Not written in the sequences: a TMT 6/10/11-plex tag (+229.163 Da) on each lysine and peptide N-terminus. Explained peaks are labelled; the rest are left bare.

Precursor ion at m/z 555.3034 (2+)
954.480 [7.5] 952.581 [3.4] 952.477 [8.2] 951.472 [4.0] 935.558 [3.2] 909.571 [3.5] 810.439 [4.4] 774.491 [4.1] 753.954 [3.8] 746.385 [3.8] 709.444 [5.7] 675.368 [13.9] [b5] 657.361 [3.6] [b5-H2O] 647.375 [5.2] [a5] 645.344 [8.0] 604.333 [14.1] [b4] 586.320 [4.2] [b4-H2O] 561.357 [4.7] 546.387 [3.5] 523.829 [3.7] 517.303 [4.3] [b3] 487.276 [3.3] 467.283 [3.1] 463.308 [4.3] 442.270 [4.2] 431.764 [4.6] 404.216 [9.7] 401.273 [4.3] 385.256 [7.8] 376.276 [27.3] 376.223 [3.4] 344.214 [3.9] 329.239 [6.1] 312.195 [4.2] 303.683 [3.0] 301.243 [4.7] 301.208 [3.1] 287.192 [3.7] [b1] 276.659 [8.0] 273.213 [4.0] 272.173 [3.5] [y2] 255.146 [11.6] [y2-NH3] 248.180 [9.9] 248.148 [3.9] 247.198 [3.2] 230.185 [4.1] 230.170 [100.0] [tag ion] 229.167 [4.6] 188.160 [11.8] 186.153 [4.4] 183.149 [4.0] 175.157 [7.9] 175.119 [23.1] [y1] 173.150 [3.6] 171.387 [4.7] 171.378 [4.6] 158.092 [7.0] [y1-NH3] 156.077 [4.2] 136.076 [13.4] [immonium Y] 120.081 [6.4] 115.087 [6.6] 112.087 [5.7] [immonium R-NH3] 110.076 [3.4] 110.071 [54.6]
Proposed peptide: GMVSAYPR
Probability correct: 98%
Chemical formula: C46[13C]4H81N12[15N]O13S; Explained intensity: 40%; Cleavages seen: 6 of 7; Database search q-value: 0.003; Species: Homo sapiens; Neutral mass: 1108.592 Da

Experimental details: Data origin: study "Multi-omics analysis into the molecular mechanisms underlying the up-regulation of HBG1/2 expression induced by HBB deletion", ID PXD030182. In terms of species, the sample is from Homo sapiens. The sample: strain: HUDEP2; material: cells; mixed conditions: wild type and HBB knockout. The digesting enzyme was trypsin. The instrument in this experiment was LTQ Orbitrap; ions were fragmented by HCD.